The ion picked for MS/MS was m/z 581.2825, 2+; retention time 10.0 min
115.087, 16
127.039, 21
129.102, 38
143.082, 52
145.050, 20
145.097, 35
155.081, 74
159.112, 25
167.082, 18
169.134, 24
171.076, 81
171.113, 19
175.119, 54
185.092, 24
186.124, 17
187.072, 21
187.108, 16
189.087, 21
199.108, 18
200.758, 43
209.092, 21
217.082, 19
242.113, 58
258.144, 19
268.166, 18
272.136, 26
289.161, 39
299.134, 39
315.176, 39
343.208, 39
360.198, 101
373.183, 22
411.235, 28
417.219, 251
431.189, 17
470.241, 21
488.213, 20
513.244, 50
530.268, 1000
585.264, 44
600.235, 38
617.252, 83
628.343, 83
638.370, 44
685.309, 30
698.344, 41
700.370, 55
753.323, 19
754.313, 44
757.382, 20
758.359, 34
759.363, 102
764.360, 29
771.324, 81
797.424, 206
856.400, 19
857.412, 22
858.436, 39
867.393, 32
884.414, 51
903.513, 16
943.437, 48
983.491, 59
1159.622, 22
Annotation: y(6) at 764.360; b(2) +SP at 185.092; b(3) +N at 299.134; b(7) at 758.359; y(1)-H2O at 129.102; y(2)-H2O at 258.144; b(2)-H2O at 167.082
Best candidate: SPNVMQTQEK [fairly confident]
Mods: none | Formula: C47H80N14O18S | Mass error: +0.8 ppm | Matched intensity: 5% | Taxon: Apis mellifera | Measured neutral mass: 1160.550 Da

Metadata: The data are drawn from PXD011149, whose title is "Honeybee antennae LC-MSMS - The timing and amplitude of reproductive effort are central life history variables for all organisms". Sample organism: Apis mellifera. The enzyme used for digestion was trypsin. What were the spectra measured on? Q Exactive.